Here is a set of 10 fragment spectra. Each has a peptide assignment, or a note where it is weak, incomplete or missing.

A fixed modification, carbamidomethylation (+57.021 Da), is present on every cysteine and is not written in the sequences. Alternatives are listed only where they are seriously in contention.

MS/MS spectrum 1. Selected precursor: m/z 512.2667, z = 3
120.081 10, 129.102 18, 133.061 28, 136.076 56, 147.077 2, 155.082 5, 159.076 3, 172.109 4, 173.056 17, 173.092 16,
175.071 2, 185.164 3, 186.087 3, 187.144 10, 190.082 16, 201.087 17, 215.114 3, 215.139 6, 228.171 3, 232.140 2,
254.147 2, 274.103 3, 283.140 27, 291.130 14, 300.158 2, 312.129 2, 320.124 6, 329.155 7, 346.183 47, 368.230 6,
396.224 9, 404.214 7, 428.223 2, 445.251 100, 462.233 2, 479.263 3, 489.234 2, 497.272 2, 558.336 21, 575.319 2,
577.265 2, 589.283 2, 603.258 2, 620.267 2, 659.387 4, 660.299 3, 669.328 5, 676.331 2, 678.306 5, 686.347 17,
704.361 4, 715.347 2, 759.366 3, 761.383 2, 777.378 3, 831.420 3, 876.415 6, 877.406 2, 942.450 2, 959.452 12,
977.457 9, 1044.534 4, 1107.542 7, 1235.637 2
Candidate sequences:
1. EAVNYALQNKADAK, probable
Modifications: none | Molecular formula: C66H107N19O23 | Calculated mass: 1533.7787 Da | From protein: Transporter (BKM63_07285, A0A1J7BVM6)
Fragment assignments: 404.214 = y(4), 1235.637 = y(11), 201.087 = b(2), 300.158 = b(3), 577.265 = b(5), 761.383 = b(7), 129.102 = y(1)-18, 173.092 = a(2), 136.076 = immonium Y

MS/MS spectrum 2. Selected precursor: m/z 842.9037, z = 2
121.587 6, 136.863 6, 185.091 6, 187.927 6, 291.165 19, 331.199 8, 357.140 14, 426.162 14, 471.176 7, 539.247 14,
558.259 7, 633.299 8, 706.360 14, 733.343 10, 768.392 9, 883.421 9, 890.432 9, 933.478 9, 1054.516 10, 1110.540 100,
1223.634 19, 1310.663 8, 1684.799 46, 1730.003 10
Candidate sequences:
1. DGTTSLGGLDFSKDGSK, probable
Modifications: none | Molecular formula: C70H113N19O29 | Calculated mass: 1683.7952 Da | From protein: prolyl oligopeptidase (SAMN05444388_101632, A0A1M5GZK3)
Fragment assignments: 291.165 = y(3), 768.392 = y(7), 883.421 = y(8), 1110.540 = y(11), 1223.634 = y(12), 1310.663 = y(13), 706.360 = y(14)^2, 357.140 = b(4)-18, 1684.799 = parent

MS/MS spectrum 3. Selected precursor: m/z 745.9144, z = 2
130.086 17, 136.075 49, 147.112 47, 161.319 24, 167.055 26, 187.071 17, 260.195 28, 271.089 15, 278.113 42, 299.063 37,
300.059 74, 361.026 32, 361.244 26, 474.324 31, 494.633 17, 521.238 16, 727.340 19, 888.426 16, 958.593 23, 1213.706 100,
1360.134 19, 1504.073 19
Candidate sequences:
1. YNPASKNEILTLK, secure
Modifications: none | Molecular formula: C67H111N17O21 | Calculated mass: 1489.8140 Da | From protein: 6-phosphogluconolactonase (SAMN05444388_105195, A0A1M5P155)
Fragment assignments: 147.112 = y(1), 260.195 = y(2), 361.244 = y(3), 474.324 = y(4), 958.593 = y(8), 1213.706 = y(11), 278.113 = b(2), 130.086 = y(1)-17, 136.075 = immonium Y

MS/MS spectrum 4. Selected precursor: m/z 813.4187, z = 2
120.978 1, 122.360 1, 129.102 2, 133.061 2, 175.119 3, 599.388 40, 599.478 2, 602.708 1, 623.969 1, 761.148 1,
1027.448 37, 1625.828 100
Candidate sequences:
1. SYRDAFTADPTLLR, uncertain
Fragment assignments: 175.119 = y(1), 599.388 = y(5), 1027.448 = b(9), 1625.828 = parent

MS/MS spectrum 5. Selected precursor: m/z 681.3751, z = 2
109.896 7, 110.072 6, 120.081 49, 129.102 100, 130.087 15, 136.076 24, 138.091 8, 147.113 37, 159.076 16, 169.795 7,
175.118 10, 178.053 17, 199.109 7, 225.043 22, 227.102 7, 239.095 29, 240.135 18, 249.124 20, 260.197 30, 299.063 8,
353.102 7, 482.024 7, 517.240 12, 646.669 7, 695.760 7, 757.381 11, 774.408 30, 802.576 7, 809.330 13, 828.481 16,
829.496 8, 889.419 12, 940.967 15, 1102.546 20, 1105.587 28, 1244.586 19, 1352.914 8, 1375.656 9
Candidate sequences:
1. KQYNPTAIADLK, probable
Modifications: none | Molecular formula: C61H100N16O19 | Calculated mass: 1360.7351 Da | From protein: Endothelin-converting enzyme/putative endopeptidase (SAMN05444388_108136, A0A1M5RHI3)
Fragment assignments: 147.113 = y(1), 260.197 = y(2), 828.481 = y(8), 1105.587 = y(10), 1102.546 = b(10), 129.102 = y(1)-18, 130.087 = y(1)-17, 240.135 = b(2)-17, 517.240 = b(4)-17, 136.076 = immonium Y

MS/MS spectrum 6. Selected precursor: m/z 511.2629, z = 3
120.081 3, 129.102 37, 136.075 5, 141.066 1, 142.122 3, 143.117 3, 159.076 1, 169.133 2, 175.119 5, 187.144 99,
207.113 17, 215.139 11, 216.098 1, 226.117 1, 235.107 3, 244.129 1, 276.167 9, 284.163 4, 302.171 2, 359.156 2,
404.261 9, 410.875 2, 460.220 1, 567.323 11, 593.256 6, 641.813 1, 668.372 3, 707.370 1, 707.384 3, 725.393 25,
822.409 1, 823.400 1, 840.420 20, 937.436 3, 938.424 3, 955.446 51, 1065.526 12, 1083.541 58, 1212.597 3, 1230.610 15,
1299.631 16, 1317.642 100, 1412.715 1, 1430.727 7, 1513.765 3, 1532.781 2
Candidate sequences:
1. TTILGHSMGGM(+15.99)LAAR, uncertain
2. TTILGHSM(+15.99)GGMLAAR, outside chance
Fragment assignments (top candidate): 175.119 = y(1), 822.409 = y(8), 1430.727 = y(14), 1412.715 = y(14)-18, 823.400 = b(8)-18

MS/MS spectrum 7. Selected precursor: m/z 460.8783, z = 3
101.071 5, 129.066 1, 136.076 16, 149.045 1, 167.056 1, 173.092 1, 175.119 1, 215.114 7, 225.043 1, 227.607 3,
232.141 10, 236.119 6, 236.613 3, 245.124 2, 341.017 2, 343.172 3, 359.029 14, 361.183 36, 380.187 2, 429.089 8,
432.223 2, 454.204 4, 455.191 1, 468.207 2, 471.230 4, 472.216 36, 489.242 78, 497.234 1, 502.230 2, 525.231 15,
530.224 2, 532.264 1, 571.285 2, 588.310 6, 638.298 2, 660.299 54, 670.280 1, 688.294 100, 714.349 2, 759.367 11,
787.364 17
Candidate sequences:
1. DPYQSMAVADQR, probable
Modifications: none | Molecular formula: C57H89N17O21S | Calculated mass: 1379.6140 Da | From protein: SusC/RagA family TonB-linked outer membrane protein (BKM63_11500, A0A1J7BUI5)
Fragment assignments: 175.119 = y(1), 489.242 = y(4), 245.124 = y(4)^2, 588.310 = y(5), 471.230 = y(4)-18, 472.216 = y(4)-17, 236.119 = y(4)-18^2, 236.613 = y(4)-17^2, 571.285 = y(5)-17, 101.071 = immonium Q, 136.076 = immonium Y

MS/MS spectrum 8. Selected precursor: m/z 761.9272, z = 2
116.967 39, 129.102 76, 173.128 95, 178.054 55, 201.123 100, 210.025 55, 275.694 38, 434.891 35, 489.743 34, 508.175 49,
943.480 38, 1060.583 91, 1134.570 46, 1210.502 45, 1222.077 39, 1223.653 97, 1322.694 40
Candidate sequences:
1. SIVYTDATGNILKK, uncertain
Fragment assignments: 1060.583 = y(10), 1223.653 = y(11), 201.123 = b(2), 129.102 = y(1)-18, 173.128 = a(2)

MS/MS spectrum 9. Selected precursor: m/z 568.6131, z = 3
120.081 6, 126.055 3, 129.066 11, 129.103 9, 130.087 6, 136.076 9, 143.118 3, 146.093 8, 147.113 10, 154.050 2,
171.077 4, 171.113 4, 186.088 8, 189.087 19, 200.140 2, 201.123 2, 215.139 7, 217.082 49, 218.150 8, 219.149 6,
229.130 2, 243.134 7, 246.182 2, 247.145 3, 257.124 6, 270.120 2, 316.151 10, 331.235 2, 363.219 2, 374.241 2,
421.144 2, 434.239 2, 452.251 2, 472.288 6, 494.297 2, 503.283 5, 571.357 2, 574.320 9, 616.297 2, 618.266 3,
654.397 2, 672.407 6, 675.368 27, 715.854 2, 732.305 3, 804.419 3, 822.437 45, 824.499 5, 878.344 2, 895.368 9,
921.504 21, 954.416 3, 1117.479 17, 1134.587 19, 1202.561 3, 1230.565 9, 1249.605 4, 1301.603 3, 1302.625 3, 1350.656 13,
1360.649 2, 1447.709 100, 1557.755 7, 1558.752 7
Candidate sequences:
1. AGQPTDERPEEYLAK, secure
Modifications: none | Molecular formula: C73H114N20O27 | Calculated mass: 1702.8162 Da | From protein: Uncharacterized protein (SAMN05444388_106107, A0A1M5PY82)
Fragment assignments: 147.113 = y(1), 218.150 = y(2), 331.235 = y(3), 494.297 = y(4), 1134.587 = y(9), 1249.605 = y(10), 1350.656 = y(11), 1447.709 = y(12), 129.066 = b(2), 257.124 = b(3), 129.103 = y(1)-18, 130.087 = y(1)-17, 200.140 = y(2)-18, 201.123 = y(2)-17, 616.297 = y(10)-18^2, 1557.755 = y(13)-18, 1558.752 = y(13)-17, 229.130 = a(3), 136.076 = immonium Y

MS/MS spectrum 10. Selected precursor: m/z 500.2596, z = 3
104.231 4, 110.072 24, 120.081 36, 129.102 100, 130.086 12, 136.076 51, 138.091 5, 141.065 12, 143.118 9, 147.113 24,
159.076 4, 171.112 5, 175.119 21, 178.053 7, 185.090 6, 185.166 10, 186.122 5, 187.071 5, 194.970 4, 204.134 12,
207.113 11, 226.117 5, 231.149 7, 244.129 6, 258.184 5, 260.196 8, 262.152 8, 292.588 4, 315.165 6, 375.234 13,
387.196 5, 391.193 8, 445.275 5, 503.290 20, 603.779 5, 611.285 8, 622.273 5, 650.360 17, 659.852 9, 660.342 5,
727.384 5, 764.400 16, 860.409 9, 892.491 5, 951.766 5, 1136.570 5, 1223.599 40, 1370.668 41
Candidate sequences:
1. KFSEDKNFQLSR, secure
Modifications: none | Molecular formula: C66H103N19O21 | Calculated mass: 1497.7576 Da | From protein: DUF4348 domain-containing protein (Fjoh_2932, A5FFR7)
Fragment assignments: 175.119 = y(1), 262.152 = y(2), 375.234 = y(3), 503.290 = y(4), 650.360 = y(5), 764.400 = y(6), 892.491 = y(7), 1136.570 = y(9), 1223.599 = y(10), 1370.668 = y(11), 603.779 = y(10)-17^2, 120.081 = immonium F

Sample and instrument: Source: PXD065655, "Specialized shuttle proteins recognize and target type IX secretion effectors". The sample was taken from Flavobacterium johnsoniae. The proteins had been digested by trypsin. The peptides were measured on Q Exactive Plus. Peaks come from MaxQuant's processed lists, in which most multiply charged fragments are given as 1+.